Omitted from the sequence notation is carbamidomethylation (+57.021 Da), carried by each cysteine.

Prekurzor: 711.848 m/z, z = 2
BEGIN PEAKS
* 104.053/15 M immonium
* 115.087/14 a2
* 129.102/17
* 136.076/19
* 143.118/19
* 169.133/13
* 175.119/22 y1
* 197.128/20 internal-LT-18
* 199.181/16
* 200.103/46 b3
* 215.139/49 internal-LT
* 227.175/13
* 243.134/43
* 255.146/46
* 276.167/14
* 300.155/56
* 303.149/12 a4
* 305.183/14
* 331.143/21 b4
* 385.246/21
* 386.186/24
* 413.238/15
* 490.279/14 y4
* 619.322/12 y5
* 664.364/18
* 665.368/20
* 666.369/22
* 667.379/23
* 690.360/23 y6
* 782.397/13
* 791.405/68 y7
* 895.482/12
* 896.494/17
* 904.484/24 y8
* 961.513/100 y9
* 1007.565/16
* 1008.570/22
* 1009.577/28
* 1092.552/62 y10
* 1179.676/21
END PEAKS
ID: AAGMMGLTAEMLAR (prob. 0.99)
Modifications: none | Theoretical neutral mass: 1421.6829 Da | Share of listed intensity explained: 48% | Bonds covered: 9 of 13 | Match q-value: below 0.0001 | Neutral mass: 1421.681 Da | Stretches of unproven order: A1-G3, M11-A13

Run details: Sample: Escherichia coli. Sample conditions: strain: K-12; material: cell pellet; medium: M9 minimal medium with glucose. Proteins were cut into peptides with trypsin. MS instrument: Q Exactive Plus | fragmentation: HCD.